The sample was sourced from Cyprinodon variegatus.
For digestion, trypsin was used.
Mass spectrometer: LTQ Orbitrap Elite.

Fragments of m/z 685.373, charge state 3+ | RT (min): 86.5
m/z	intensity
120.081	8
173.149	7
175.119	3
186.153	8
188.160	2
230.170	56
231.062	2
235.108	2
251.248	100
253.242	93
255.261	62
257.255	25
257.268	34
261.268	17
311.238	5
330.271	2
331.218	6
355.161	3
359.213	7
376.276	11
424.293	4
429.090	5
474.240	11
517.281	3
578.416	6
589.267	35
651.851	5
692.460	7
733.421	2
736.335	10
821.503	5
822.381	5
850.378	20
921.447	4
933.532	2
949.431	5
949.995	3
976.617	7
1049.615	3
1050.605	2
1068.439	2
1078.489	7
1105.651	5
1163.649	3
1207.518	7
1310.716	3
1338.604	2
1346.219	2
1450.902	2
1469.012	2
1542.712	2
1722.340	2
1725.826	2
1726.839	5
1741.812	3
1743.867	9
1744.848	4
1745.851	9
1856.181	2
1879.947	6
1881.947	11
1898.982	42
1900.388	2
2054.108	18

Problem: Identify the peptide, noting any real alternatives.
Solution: (+229.16)-EDDFNVEENK(+229.16)K(+229.16) (0.99)

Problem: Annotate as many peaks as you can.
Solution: [(120.081, "imm F"), (230.170, "cleaved tag"), (331.218, "a1+"), (359.213, "b1+"), (376.276, "y1+"), (424.293, "y3++"), (474.240, "b2+"), (589.267, "b3+"), (733.421, "y8++"), (736.335, "b4+"), (822.381, "a5+"), (850.378, "b5+"), (976.617, "y4+"), (1078.489, "b7+"), (1105.651, "y5+"), (2054.108, "p+")]

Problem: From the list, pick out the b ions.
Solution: b1, b2, b3, b4, b5 and b7.

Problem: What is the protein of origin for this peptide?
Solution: Thyroxine-binding globulin (A0A3Q2DP64), residues 179 to 189 (shared; other genes: 2).

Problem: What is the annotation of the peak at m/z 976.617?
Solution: That's y4+ at m/z 976.617, in other words the last 4 residues (ENKK), charge 1+.